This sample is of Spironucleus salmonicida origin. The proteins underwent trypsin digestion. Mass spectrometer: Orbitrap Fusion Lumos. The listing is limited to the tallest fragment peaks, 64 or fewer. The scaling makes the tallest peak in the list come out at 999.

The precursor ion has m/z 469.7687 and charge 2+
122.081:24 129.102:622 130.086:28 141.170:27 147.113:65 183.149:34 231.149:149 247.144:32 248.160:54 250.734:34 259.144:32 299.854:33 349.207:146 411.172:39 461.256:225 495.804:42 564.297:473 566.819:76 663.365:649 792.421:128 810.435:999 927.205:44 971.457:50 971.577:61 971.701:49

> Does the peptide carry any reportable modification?
None.

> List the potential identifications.
KFVSQTTK
Probability correct: 0.99

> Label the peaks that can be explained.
[(810.435, "y7"), (663.365, "y6"), (129.102, "y1-H2O"), (564.297, "y5"), (461.256, "p-NH3^2+"), (349.207, "y3"), (792.421, "b7"), (147.113, "y1"), (248.160, "y2"), (247.144, "internal-FV"), (259.144, "b2-NH3"), (130.086, "y1-NH3")]

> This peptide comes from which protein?
Uncharacterized protein (SS50377_10701, V6LZ74), residues 597 to 604.

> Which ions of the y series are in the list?
y1, y2, y3, y5, y6 and y7.

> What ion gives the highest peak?
The peak at m/z 810.435 comes from y7, that is, the last 7 residues (FVSQTTK), charge 1+.